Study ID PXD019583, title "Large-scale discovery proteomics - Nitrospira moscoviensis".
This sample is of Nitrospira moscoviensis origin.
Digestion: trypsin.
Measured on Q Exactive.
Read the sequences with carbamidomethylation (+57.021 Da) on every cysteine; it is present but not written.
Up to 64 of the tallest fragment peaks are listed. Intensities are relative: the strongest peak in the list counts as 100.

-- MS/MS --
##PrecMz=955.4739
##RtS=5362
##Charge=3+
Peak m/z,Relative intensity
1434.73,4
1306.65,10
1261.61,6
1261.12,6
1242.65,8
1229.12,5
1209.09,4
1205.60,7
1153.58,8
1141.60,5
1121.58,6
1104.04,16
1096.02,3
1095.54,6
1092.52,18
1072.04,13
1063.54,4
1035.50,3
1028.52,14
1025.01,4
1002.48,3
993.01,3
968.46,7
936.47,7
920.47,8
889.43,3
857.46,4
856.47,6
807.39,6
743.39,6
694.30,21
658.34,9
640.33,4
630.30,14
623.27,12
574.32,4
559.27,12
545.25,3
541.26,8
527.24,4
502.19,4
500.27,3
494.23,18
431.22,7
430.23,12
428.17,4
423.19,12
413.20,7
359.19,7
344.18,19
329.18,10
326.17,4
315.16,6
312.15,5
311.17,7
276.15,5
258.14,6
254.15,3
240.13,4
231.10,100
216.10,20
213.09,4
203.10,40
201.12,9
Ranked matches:
1) TEISQVGTISANNDKTIGDLIAEAM[+15.9949]EK: 99%
Mods: oxidation on M25
Molecular formula: C119H202N32O47S
Monoisotopic mass: 2863.4121 Da
Mass error: -4.3 ppm
Backbone bonds with an ion: 20 of 26
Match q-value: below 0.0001
Source protein: Chaperonin GroEL (groEL, A0A0K2G9S5)
Species: Nitrospira moscoviensis
Residues the ladder does not order: T1-E2, G7-T8, S10-A11, N12-D14, E26-K27
Identified fragments: y2 276.15, y3 423.19, y4 494.23, y5 623.27, y6 694.30, y7 807.39, y8 920.47, y9 1035.50, y10 1092.52, y11 1205.60, y12 1306.65, y13 1434.73, y16++ 889.43, y18++ 968.46, y19++ 1025.01, y21++ 1104.04, y22++ 1153.58, y24++ 1261.12, b2 231.10, b3 344.18, b4 431.22, b5 559.27, b6 658.34, b22++ 1121.58, y2-H2O 258.14, y3-CH4SO 359.19, y4-CH4SO 430.23, y6-CH4SO 630.30, y7-CH4SO 743.39, y8-CH4SO 856.47, y10-CH4SO 1028.52, y12-CH4SO 1242.65, y18-CH4SO++ 936.47, y19-CH4SO++ 993.01, y21-CH4SO++ 1072.04, y21-NH3++ 1095.54, y23-NH3++ 1209.09, y24-CH4SO++ 1229.12, b2-H2O 213.09, b3-H2O 326.17, b4-H2O 413.20, b5-H2O 541.26, b6-H2O 640.33, a2 203.10, IS internal 201.12, SQ internal 216.10, ISQ-H2O internal 311.17, SQV internal 315.16, ISQ internal 329.18